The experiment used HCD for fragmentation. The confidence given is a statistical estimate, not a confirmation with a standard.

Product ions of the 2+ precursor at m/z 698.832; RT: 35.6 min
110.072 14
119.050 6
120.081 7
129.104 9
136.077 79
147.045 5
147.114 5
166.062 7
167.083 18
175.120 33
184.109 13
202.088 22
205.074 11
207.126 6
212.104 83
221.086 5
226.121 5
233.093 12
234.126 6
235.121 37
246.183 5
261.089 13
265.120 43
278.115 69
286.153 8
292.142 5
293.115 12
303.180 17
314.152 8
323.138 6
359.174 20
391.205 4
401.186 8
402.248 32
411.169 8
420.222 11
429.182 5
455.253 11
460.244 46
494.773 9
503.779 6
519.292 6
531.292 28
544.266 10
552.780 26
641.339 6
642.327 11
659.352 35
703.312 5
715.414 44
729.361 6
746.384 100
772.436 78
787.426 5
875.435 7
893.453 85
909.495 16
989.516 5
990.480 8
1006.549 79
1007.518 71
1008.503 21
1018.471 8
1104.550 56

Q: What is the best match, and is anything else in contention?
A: YEPNFSQEVQR, 0.99

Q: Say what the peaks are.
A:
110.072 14 ?
119.050 6 ?
120.081 7 Imm-F
129.104 9 ?
136.077 79 Imm-Y
147.045 5 ?
147.114 5 ?
166.062 7 ?
167.083 18 ?
175.120 33 y1+
184.109 13 internal-PN-CO
202.088 22 ?
205.074 11 ?
207.126 6 ?
212.104 83 internal-PN
221.086 5 ?
226.121 5 ?
233.093 12 ?
234.126 6 ?
235.121 37 ?
246.183 5 ?
261.089 13 ?
265.120 43 a2+
278.115 69 ?
286.153 8 y2-NH3+
292.142 5 ?
293.115 12 b2+
303.180 17 y2+
314.152 8 ?
323.138 6 ?
359.174 20 internal-PNF
391.205 4 ?
401.186 8 ?
402.248 32 y3+
411.169 8 ?
420.222 11 ?
429.182 5 ?
455.253 11 ?
460.244 46 ?
494.773 9 ?
503.779 6 ?
519.292 6 ?
531.292 28 y4+
544.266 10 y9-NH3++
552.780 26 y9++
641.339 6 y5-H2O+
642.327 11 y5-NH3+
659.352 35 y5+
703.312 5 internal-PNFSQE
715.414 44 ?
729.361 6 y6-NH3+
746.384 100 y6+
772.436 78 ?
787.426 5 ?
875.435 7 y7-H2O+
893.453 85 y7+
909.495 16 ?
989.516 5 ?
990.480 8 ?
1006.549 79 ?
1007.518 71 ?
1008.503 21 ?
1018.471 8 ?
1104.550 56 y9+